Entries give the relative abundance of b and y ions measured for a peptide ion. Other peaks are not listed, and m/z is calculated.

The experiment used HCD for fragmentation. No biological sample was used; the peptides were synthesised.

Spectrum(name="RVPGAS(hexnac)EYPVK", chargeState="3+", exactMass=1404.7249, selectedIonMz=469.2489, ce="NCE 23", peak_list=[
    (147.113, 500, "y1"),
    (256.177, 150, "b2"),
    (343.234, 1000, "y3"),
    (410.251, 220, "b4"),
    (481.288, 250, "b5"),
    (506.297, 940, "y4")
])

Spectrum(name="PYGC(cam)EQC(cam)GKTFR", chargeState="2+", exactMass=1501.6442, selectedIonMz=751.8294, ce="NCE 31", peak_list=[
    (175.119, 170, "y1"),
    (261.123, 310, "b2"),
    (318.145, 220, "b3"),
    (322.187, 110, "y2"),
    (423.235, 290, "y3"),
    (448.724, 20, "y7++"),
    (478.175, 120, "b4"),
    (513.245, 30, "y8++"),
    (551.330, 70, "y4"),
    (593.261, 160, "y9++"),
    (607.218, 120, "b5"),
    (608.352, 270, "y5"),
    (621.771, 880, "y10++"),
    (703.303, 900, "y11++"),
    (735.277, 70, "b6"),
    (768.382, 400, "y6"),
    (895.307, 30, "b7"),
    (896.441, 380, "y7"),
    (1025.483, 300, "y8"),
    (1080.424, 60, "b9"),
    (1181.471, 10, "b10"),
    (1185.514, 200, "y9"),
    (1242.535, 1000, "y10"),
    (1328.540, 30, "b11"),
    (1405.599, 290, "y11")
])

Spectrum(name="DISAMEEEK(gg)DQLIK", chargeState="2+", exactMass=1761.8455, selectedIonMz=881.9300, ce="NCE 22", peak_list=[
    (147.113, 350, "y1"),
    (229.118, 140, "b2"),
    (260.197, 130, "y2"),
    (373.281, 110, "y3"),
    (387.187, 160, "b4"),
    (501.340, 90, "y4"),
    (518.228, 130, "b5"),
    (616.366, 110, "y5"),
    (647.271, 180, "b6"),
    (688.840, 210, "y10++"),
    (724.359, 200, "y11++"),
    (767.875, 1000, "y12++"),
    (776.313, 90, "b7"),
    (808.877, 100, "b13++"),
    (824.417, 120, "y13++"),
    (858.504, 210, "y6"),
    (987.547, 250, "y7"),
    (1116.589, 360, "y8"),
    (1147.494, 110, "b9"),
    (1245.632, 480, "y9"),
    (1376.673, 270, "y10"),
    (1534.742, 100, "y12"),
    (1616.747, 180, "b13")
])

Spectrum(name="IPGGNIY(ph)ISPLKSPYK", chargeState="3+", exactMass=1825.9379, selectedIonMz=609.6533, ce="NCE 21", peak_list=[
    (147.113, 105, "y1"),
    (211.144, 158, "b2"),
    (416.750, 369, "y7++"),
    (460.266, 105, "y8++"),
    (494.261, 105, "y4"),
    (780.397, 53, "y13++"),
    (795.344, 105, "b7"),
    (808.908, 948, "y14++"),
    (832.493, 158, "y7"),
    (840.923, 105, "b15++"),
    (857.434, 1000, "y15++"),
    (908.428, 105, "b8"),
    (919.525, 53, "y8"),
    (995.460, 105, "b9")
])

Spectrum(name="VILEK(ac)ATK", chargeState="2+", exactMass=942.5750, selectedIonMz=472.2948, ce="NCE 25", peak_list=[
    (147.113, 20, "y1"),
    (213.160, 290, "b2"),
    (248.160, 20, "y2"),
    (319.198, 20, "y3"),
    (326.244, 20, "b3"),
    (366.219, 90, "y6++"),
    (422.761, 40, "y7++"),
    (489.303, 50, "y4"),
    (618.346, 140, "y5"),
    (731.430, 1000, "y6"),
    (844.514, 90, "y7")
])

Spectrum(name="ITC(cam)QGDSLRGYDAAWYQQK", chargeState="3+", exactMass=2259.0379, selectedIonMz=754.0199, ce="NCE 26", peak_list=[
    (147.113, 33, "y1"),
    (215.139, 261, "b2"),
    (275.171, 54, "y2"),
    (375.170, 33, "b3"),
    (376.690, 22, "y5++"),
    (403.230, 43, "y3"),
    (503.228, 43, "b4"),
    (566.293, 130, "y4"),
    (683.806, 33, "b12++"),
    (693.333, 54, "y11++"),
    (719.325, 22, "b13++"),
    (749.875, 33, "y12++"),
    (752.373, 130, "y5"),
    (754.844, 43, "b14++"),
    (793.392, 174, "y13++"),
    (823.410, 65, "y6"),
    (850.905, 98, "y14++"),
    (879.416, 772, "y15++"),
    (894.447, 120, "y7"),
    (943.445, 543, "y16++"),
    (993.444, 11, "b17++"),
    (1009.474, 65, "y8"),
    (1023.460, 1000, "y17++"),
    (1073.984, 533, "y18++"),
    (1229.559, 33, "y10"),
    (1508.680, 11, "b14")
])

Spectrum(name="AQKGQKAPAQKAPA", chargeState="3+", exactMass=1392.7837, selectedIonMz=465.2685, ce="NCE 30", peak_list=[
    (187.108, 1000, "y2"),
    (200.103, 370, "b2"),
    (258.145, 130, "y3"),
    (321.190, 60, "b6++"),
    (328.198, 170, "b3"),
    (341.698, 630, "y7++"),
    (356.709, 220, "b7++"),
    (377.216, 50, "y8++"),
    (385.219, 200, "b4"),
    (386.240, 60, "y4"),
    (440.754, 70, "b9++"),
    (441.264, 50, "y9++"),
    (514.298, 100, "y5"),
    (533.804, 120, "y11++"),
    (585.336, 140, "y6"),
    (597.851, 180, "y12++"),
    (604.349, 170, "b12++"),
    (641.373, 110, "b6"),
    (682.388, 370, "y7"),
    (712.410, 140, "b7"),
    (809.463, 70, "b8"),
    (880.500, 90, "b9")
])

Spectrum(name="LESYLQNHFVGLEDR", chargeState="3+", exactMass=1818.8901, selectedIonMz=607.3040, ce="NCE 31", peak_list=[
    (175.119, 160, "y1"),
    (243.134, 390, "b2"),
    (290.146, 140, "y2"),
    (330.166, 60, "b3"),
    (419.188, 60, "y3"),
    (486.749, 70, "y8++"),
    (493.241, 30, "b8++"),
    (532.273, 30, "y4"),
    (543.770, 90, "y9++"),
    (589.294, 350, "y5"),
    (607.799, 90, "y10++"),
    (664.341, 380, "y11++"),
    (688.362, 280, "y6"),
    (745.873, 160, "y12++"),
    (789.389, 1000, "y13++"),
    (835.431, 330, "y7"),
    (853.910, 250, "y14++"),
    (972.490, 200, "y8"),
    (1086.533, 200, "y9"),
    (1214.591, 100, "y10"),
    (1288.632, 20, "b11"),
    (1327.675, 30, "y11")
])

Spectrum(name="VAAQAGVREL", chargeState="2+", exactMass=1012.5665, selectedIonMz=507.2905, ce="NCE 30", peak_list=[
    (132.102, 80, "y1"),
    (171.113, 560, "b2"),
    (242.150, 150, "b3"),
    (287.171, 20, "y5++"),
    (370.208, 100, "b4"),
    (386.719, 70, "y7++"),
    (417.246, 120, "y3"),
    (422.238, 70, "y8++"),
    (441.246, 50, "b5"),
    (498.267, 80, "b6"),
    (516.314, 70, "y4"),
    (573.336, 650, "y5"),
    (597.336, 20, "b7"),
    (644.373, 1000, "y6"),
    (753.437, 20, "b8"),
    (772.431, 400, "y7"),
    (843.468, 650, "y8"),
    (914.505, 250, "y9")
])

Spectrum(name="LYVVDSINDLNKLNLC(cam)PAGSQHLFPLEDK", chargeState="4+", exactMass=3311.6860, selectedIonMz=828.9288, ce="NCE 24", peak_list=[
    (147.113, 33, "y1"),
    (262.140, 88, "y2"),
    (277.155, 1000, "b2"),
    (376.223, 439, "b3"),
    (391.182, 11, "y3"),
    (475.292, 66, "b4"),
    (480.249, 11, "y13+++"),
    (499.769, 11, "y8++"),
    (533.593, 11, "y14+++"),
    (590.318, 55, "b5"),
    (601.319, 143, "y5"),
    (635.825, 22, "y11++"),
    (677.350, 22, "b6"),
    (687.867, 11, "b12++"),
    (719.870, 341, "y13++"),
    (727.709, 22, "y19+++"),
    (748.388, 88, "y6"),
    (765.404, 22, "y20+++"),
    (790.435, 11, "b7"),
    (799.885, 143, "y14++"),
    (801.430, 44, "b14++"),
    (803.746, 33, "y21+++"),
    (841.760, 176, "y22+++"),
    (856.427, 77, "y15++"),
    (857.972, 22, "b15++"),
    (861.472, 33, "y7"),
    (879.455, 77, "y23+++"),
    (908.466, 231, "y24+++"),
    (913.449, 121, "y16++"),
    (946.808, 527, "y25+++"),
    (969.991, 44, "y17++"),
    (974.844, 77, "b26+++"),
    (979.831, 659, "y26+++"),
    (998.531, 33, "y8"),
    (1012.853, 681, "y27+++"),
    (1019.504, 11, "b9"),
    (1034.038, 11, "y18++"),
    (1067.208, 77, "y28+++"),
    (1091.060, 22, "y19++"),
    (1147.602, 11, "y20++"),
    (1205.115, 11, "y21++"),
    (1262.137, 33, "y22++"),
    (1270.643, 22, "y11"),
    (1438.733, 66, "y13")
])

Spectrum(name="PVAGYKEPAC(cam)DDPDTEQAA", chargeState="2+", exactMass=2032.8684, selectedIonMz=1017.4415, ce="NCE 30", peak_list=[
    (161.092, 90, "y2"),
    (197.128, 590, "b2"),
    (268.166, 380, "b3"),
    (289.151, 310, "y3"),
    (325.187, 230, "b4"),
    (418.193, 50, "y4"),
    (488.250, 310, "b5"),
    (519.241, 40, "y5"),
    (594.771, 50, "b11++"),
    (616.345, 320, "b6"),
    (652.285, 230, "b12++"),
    (731.321, 520, "y7"),
    (745.388, 1000, "b7"),
    (758.325, 270, "b14++"),
    (808.849, 190, "b15++"),
    (842.441, 60, "b8"),
    (846.348, 30, "y8"),
    (873.370, 270, "b16++"),
    (913.478, 210, "b9"),
    (937.399, 180, "b17++"),
    (972.918, 150, "b18++"),
    (1073.508, 160, "b10"),
    (1188.535, 220, "b11"),
    (1289.495, 130, "y12"),
    (1303.562, 910, "b12"),
    (1515.642, 150, "b14"),
    (1745.732, 60, "b16")
])

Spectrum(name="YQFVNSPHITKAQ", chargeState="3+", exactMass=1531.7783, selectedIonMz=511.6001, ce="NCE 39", peak_list=[
    (147.076, 1000, "y1"),
    (218.114, 490, "y2"),
    (292.129, 660, "b2"),
    (346.208, 330, "y3"),
    (349.203, 610, "y6++"),
    (397.730, 530, "y7++"),
    (439.198, 40, "b3"),
    (441.246, 100, "y8++"),
    (447.256, 620, "y4"),
    (498.267, 150, "y9++"),
    (547.801, 100, "y10++"),
    (560.340, 390, "y5"),
    (621.336, 40, "y11++"),
    (697.399, 210, "y6"),
    (794.452, 320, "y7"),
    (881.484, 70, "y8"),
    (995.527, 140, "y9"),
    (1094.595, 40, "y10")
])

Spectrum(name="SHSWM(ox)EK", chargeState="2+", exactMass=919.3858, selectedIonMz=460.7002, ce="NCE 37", peak_list=[
    (147.113, 200, "y1"),
    (225.098, 1000, "b2"),
    (276.155, 120, "y2"),
    (312.130, 150, "b3"),
    (417.184, 100, "y6++"),
    (423.191, 170, "y3"),
    (498.210, 30, "b4"),
    (609.270, 50, "y4"),
    (645.245, 20, "b5"),
    (696.302, 200, "y5")
])

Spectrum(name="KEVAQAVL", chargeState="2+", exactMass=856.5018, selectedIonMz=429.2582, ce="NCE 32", peak_list=[
    (132.102, 600, "y1"),
    (231.170, 100, "y2"),
    (258.145, 70, "b2"),
    (278.658, 180, "b5++"),
    (314.177, 30, "b6++"),
    (357.213, 120, "b3"),
    (428.250, 300, "b4"),
    (556.309, 460, "b5"),
    (627.346, 1000, "b6"),
    (726.414, 150, "b7")
])